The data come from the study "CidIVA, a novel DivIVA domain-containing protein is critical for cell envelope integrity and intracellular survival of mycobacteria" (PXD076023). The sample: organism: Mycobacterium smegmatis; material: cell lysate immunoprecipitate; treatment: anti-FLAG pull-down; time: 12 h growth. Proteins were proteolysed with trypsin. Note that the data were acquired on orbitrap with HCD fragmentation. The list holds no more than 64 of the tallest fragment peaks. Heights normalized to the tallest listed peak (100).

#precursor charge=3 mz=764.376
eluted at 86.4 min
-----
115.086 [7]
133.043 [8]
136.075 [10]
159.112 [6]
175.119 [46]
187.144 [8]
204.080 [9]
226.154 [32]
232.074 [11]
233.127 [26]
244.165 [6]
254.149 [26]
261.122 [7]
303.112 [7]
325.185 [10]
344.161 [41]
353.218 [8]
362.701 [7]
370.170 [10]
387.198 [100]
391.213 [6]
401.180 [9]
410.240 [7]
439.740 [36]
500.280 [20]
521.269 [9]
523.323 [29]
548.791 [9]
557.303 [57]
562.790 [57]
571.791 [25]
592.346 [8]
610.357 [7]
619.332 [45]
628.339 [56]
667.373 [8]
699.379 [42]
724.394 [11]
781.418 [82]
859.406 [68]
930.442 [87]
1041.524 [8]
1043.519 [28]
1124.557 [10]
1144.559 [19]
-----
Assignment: (+42.01)-M(+15.99)AVVGLSGGGPYTLAC(+57.02)AAGLPDR
Confidence: moderate
Other contenders: (+42.01)-MAVVGLSGGGP(+15.99)YTLAC(+57.02)AAGLPDR - very low
Too few site-determining ions to place the modification firmly.
Measured neutral mass: 2290.106 Da
Fragment matches (top candidate):
-----
115.086 [7] unknown
133.043 [8] immonium C(cam)
136.075 [10] immonium Y
159.112 [6] unknown
175.119 [46] y1
187.144 [8] unknown
204.080 [9] int. AC(+57.02)-28
226.154 [32] unknown
232.074 [11] int. AC(+57.02)
233.127 [26] int. PY-28
244.165 [6] unknown
254.149 [26] unknown
261.122 [7] int. PY
303.112 [7] int. AC(+57.02)A
325.185 [10] unknown
344.161 [41] unknown
353.218 [8] unknown
362.701 [7] unknown
370.170 [10] y3-17
387.198 [100] y3
391.213 [6] unknown
401.180 [9] unknown
410.240 [7] unknown
439.740 [36] unknown
500.280 [20] y4
521.269 [9] unknown
523.323 [29] unknown
548.791 [9] unknown
557.303 [57] y5
562.790 [57] unknown
571.791 [25] unknown
592.346 [8] unknown
610.357 [7] unknown
619.332 [45] unknown
628.339 [56] y6
667.373 [8] unknown
699.379 [42] y7
724.394 [11] unknown
781.418 [82] unknown
859.406 [68] y8
930.442 [87] y9
1041.524 [8] unknown
1043.519 [28] y10
1124.557 [10] unknown
1144.559 [19] y11
-----